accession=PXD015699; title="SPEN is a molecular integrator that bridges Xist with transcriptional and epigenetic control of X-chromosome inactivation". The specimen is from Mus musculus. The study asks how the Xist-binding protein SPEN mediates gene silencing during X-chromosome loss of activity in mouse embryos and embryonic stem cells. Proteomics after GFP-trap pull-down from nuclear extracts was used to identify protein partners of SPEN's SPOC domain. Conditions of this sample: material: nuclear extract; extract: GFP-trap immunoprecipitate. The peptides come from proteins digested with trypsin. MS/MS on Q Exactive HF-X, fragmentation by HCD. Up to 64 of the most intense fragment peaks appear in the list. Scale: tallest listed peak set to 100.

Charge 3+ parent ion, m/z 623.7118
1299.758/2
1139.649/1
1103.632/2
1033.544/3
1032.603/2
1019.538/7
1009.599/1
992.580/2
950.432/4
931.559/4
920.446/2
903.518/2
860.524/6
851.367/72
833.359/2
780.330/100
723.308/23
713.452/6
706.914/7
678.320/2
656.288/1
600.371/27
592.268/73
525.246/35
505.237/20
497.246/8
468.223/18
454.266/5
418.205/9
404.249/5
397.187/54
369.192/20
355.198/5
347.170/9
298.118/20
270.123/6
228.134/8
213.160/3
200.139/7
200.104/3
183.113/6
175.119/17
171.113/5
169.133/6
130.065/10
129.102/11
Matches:
1) QVTIKPVATAFLPVSAVK (confidence 90%)
Mods: none
Mass error: +0.0 ppm
Share of listed intensity explained: 13%
Bond coverage: 9 of 17
Precursor neutral mass: 1868.114 Da
Order not shown by the fragments: Q1-V2, T3-K5, P6-V7, P13-V14, S15-K18
Fragment ions: 600.371 -> y6, 129.102 -> y1-H2O, 228.134 -> b2, 200.139 -> a2, 860.524 -> y8, 713.452 -> y7, 404.249 -> y4, 931.559 -> y9, 1299.758 -> y13, 1032.603 -> y10, 1103.632 -> y11, 992.580 -> b10-NH3, 1139.649 -> b11-NH3, 1009.599 -> b10